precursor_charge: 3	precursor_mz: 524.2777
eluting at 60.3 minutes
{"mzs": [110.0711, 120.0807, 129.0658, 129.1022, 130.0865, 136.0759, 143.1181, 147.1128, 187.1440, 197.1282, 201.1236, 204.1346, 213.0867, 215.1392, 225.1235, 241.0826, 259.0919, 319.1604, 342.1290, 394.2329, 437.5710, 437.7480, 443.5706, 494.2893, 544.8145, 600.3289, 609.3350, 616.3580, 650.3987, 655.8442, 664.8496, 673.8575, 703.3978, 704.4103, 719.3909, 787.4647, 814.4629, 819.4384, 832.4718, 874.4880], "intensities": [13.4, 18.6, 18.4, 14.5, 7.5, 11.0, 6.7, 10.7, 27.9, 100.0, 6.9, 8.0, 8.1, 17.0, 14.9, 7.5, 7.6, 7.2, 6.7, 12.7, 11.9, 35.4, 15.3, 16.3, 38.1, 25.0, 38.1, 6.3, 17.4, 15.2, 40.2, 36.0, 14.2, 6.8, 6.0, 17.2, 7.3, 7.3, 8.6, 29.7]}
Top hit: (pyro)-QIEETLSHFRLSK
Reliability: 99%
Modifications: cyclisation to pyroglutamate on the N-terminus
Calculated monoisotopic mass: 1569.8151 Da
Intensity explained: 77%
Bonds covered: 8 of 12
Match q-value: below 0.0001
Protein match: Hexokinase-1 (Hk1, P17710)
Protein positions: 525-537
Species: Mus musculus
Measured neutral mass: 1569.811 Da
Residues the ladder does not order: Q1-I2, F9-S12
Annotated peaks:
147.11 → y(1)
650.40 → y(5)
787.46 → y(6)
394.23 → y(6)^2
874.49 → y(7)
437.75 → y(7)^2
494.29 → y(8)^2
544.81 → y(9)^2
609.34 → y(10)^2
673.86 → y(11)^2
225.12 → b(2)
129.10 → y(1)-H2O
130.09 → y(1)-NH3
600.33 → y(10)-H2O^2
664.85 → y(11)-H2O^2
197.13 → a(2)
187.14 → int(TL-CO)
201.12 → int(LS)
215.14 → int(TL)
241.08 → int(EE-H2O)
259.09 → int(EE)
110.07 → Imm-H
120.08 → Imm-F

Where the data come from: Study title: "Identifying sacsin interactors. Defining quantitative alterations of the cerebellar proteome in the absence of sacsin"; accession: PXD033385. The study covers Homo sapiens and Mus musculus. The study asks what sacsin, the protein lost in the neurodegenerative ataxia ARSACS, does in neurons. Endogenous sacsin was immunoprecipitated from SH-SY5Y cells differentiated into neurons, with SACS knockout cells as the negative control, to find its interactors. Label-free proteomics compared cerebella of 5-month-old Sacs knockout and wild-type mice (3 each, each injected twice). Experimental condition: strain: C57BL/6; material: cerebellum; genotype: Sacs knockout; extract: whole tissue lysate (8 M urea); method: Orbitrap Exploris 480. Digestion protease: trypsin. Fragmentation was done with HCD.